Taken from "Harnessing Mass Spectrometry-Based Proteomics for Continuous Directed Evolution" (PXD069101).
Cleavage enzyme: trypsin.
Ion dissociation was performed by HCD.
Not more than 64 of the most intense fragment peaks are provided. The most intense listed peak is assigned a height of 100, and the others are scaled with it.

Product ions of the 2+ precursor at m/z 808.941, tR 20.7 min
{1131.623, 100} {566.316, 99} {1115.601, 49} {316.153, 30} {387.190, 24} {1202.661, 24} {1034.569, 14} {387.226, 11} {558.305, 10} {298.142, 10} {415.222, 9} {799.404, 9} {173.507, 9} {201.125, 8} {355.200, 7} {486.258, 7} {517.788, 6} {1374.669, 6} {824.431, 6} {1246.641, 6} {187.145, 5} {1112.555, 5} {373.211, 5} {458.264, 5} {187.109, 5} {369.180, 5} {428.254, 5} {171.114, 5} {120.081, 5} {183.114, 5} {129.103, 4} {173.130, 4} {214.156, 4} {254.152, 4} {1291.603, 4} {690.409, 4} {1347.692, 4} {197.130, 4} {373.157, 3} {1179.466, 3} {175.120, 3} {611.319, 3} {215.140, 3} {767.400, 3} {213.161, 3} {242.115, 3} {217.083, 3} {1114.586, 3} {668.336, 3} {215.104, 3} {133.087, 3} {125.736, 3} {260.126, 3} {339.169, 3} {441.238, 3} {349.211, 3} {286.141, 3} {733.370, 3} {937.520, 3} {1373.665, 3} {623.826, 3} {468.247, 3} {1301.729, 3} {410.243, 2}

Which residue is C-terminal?
R, arginine.

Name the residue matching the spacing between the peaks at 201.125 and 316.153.
The separation is 115.028, consistent with aspartate (D) at residue mass 115.027.

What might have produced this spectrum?
VTDVAPPINVSTTFR, near certain

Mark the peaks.
m/z 175.120: y1
m/z 611.319: y5
m/z 824.431: y7
m/z 937.520: y8
m/z 1034.569: y9
m/z 517.788: y9++
m/z 1131.623: y10
m/z 566.316: y10++
m/z 1202.661: y11
m/z 1301.729: y12
m/z 201.125: b2
m/z 316.153: b3
m/z 415.222: b4
m/z 486.258: b5
m/z 1114.586: y10-NH3
m/z 183.114: b2-H2O
m/z 298.142: b3-H2O
m/z 468.247: b5-H2O
m/z 173.130: a2
m/z 387.226: a4
m/z 458.264: a5
m/z 171.114: internal-VA
m/z 187.109: internal-VS
m/z 215.104: internal-DV
m/z 217.083: internal-TD
m/z 286.141: internal-DVA
m/z 387.190: internal-TDVA
m/z 120.081: F immonium

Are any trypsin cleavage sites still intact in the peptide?
No, none.